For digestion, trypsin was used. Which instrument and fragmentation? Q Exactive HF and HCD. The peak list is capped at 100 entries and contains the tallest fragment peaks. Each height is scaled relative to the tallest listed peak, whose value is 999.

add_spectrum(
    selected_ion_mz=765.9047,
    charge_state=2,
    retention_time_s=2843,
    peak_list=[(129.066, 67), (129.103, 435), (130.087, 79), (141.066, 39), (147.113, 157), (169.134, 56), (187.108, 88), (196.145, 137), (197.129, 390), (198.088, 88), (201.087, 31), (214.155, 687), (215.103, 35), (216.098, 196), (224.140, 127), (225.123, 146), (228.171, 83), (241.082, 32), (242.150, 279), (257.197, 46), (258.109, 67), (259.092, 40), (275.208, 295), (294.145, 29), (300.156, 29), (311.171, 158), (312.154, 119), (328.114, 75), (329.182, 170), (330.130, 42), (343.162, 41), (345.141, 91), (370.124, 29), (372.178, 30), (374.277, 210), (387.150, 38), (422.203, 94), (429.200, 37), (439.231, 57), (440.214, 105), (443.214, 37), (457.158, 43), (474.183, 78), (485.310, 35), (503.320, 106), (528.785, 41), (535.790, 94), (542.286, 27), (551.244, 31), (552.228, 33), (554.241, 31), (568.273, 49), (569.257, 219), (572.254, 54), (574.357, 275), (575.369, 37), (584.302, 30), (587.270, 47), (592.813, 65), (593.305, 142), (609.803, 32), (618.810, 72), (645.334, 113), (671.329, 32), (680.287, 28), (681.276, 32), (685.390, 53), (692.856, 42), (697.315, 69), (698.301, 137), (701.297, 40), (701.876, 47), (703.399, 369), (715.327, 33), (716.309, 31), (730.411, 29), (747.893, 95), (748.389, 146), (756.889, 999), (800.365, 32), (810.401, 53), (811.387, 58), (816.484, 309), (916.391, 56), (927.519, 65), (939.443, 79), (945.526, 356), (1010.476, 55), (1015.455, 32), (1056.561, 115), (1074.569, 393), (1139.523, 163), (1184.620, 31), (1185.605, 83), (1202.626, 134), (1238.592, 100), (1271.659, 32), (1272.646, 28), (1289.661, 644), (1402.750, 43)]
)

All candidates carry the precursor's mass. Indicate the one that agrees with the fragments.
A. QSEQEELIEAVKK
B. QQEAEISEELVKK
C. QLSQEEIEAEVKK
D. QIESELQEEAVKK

Option C, QLSQEEIEAEVKK.

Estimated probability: 0.99
Annotation:
129.103: y1-H2O
130.087: y1-NH3
147.113: y1
198.088: int(SQ-H2O)
201.087: int(EA)
214.155: a2
216.098: int(SQ)
224.140: b2-H2O
225.123: b2-NH3
228.171: int(VK)
241.082: int(EE-H2O)
242.150: b2
257.197: y2-H2O
258.109: int(QE)
259.092: int(EE)
275.208: y2
300.156: int(AEV)
311.171: b3-H2O
312.154: b3-NH3
329.182: b3
330.130: int(EAE)
345.141: int(SQE)
372.178: int(EEI)
374.277: y3
387.150: int(QEE)
429.200: int(EAEV)
439.231: b4-H2O
440.214: b4-NH3
443.214: int(EIEA)
474.183: int(SQEE)
485.310: y4-H2O
503.320: y4
528.785: y9-H2O 2+
568.273: b5-H2O
569.257: b5-NH3
574.357: y5
592.813: y10-H2O 2+
593.305: y10-NH3 2+
645.334: y11 2+
685.390: y6-H2O
692.856: b12 2+
697.315: b6-H2O
698.301: b6-NH3
701.876: y12 2+
703.399: y6
715.327: b6
810.401: b7-H2O
811.387: b7-NH3
816.484: y7
927.519: y8-H2O
939.443: b8-H2O
945.526: y8
1010.476: b9-H2O
1056.561: y9-H2O
1074.569: y9
1139.523: b10-H2O
1184.620: y10-H2O
1185.605: y10-NH3
1202.626: y10
1238.592: b11-H2O
1271.659: y11-H2O
1289.661: y11
1402.750: y12